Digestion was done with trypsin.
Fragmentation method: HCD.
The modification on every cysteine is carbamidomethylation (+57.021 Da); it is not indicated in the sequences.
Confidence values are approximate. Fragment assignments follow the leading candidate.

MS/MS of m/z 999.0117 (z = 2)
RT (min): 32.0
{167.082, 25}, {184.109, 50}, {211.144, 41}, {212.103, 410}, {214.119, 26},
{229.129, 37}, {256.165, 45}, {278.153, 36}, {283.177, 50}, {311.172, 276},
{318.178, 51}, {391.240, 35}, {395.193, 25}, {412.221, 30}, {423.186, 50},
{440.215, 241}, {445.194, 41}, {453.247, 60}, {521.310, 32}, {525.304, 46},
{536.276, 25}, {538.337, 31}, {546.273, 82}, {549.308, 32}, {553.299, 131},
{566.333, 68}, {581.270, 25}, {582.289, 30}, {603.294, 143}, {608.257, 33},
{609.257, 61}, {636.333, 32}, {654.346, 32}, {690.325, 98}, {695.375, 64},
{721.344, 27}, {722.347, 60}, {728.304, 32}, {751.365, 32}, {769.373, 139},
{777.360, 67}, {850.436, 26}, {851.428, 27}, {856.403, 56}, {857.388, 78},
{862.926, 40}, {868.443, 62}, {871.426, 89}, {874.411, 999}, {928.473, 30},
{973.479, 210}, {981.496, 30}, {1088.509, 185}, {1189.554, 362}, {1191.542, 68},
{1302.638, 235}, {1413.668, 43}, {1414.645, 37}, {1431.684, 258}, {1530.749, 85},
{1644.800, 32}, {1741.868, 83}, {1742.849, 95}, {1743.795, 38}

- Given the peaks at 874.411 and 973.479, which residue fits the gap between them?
  The two peaks differ by 99.068; this matches valine (V), residue mass 99.068.

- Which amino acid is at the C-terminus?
  Lysine, K.

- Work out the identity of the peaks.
  318.178 y3, 546.273 y5, 603.294 y6, 690.325 y7, 777.360 y8, 874.411 y9, 973.479 y10, 1088.509 y11, 1189.554 y12, 1302.638 y13, 1431.684 y14, 1530.749 y15, 1644.800 y16, 871.426 y17(2+), 256.165 b3, 566.333 b6, 695.375 b7, 856.403 y9-H2O, 857.388 y9-NH3, 1413.668 y14-H2O, 1414.645 y14-NH3, 549.308 b6-NH3, 538.337 a6, 184.109 internal PN-CO, 211.144 internal LP, 212.103 internal PN, 214.119 internal NV, 311.172 internal PNV, 440.215 internal PNVE, 553.299 internal PNVEL, 654.346 internal PNVELT

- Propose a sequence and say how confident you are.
  1) AALPNVELTDVPSSGPMGNK: 0.99

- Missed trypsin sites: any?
  There are none.

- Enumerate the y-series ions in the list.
  y3, y5, y6, y7, y8, y9, y10, y11, y12, y13, y14, y15, y16 and y17.

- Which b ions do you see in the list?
  b3, b6 and b7.